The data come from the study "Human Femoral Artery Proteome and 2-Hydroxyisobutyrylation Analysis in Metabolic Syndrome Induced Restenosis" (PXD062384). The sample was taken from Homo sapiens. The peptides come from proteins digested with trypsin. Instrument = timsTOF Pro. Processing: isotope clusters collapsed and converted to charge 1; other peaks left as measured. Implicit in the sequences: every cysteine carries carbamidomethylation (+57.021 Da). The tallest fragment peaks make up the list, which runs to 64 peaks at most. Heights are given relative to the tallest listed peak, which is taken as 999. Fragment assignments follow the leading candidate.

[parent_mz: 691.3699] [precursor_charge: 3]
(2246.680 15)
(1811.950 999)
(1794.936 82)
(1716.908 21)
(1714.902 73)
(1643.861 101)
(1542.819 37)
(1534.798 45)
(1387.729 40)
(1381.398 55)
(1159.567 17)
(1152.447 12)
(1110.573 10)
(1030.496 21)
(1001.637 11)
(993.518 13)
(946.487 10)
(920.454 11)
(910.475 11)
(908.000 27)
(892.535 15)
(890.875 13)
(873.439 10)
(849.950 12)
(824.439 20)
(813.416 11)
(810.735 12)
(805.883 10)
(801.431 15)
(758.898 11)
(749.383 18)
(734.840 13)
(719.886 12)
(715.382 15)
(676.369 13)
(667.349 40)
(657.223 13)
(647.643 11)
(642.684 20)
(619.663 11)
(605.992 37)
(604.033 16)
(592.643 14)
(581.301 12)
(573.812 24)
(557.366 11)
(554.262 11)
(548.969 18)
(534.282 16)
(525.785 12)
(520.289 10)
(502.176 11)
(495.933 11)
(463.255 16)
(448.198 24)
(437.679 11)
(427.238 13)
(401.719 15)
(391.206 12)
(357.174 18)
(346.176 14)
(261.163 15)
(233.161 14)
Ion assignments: 554.262 [y4], 667.349 [y5], 1542.819 [y13], 1643.861 [y14], 1714.902 [y15], 1811.950 [y16], 261.163 [b2], 824.439 [b15²⁺], 1794.936 [b16], 813.416 [y14-H2O²⁺], 1387.729 [b13-H2O], 233.161 [a2]
Peptide: FIPATGHSLRPLDIEFMK [0.90]
Chemical formula: C96H150N24O25S; Calculated monoisotopic mass: 2071.0925 Da; Mass error: -2.2 ppm; Intensity explained: 64%; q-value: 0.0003; Source protein: Septin-9 (SEPTIN9, Q9UHD8); Protein positions: 414-431; Measured neutral mass: 2071.088 Da; Specificity: one end was not made by the enzyme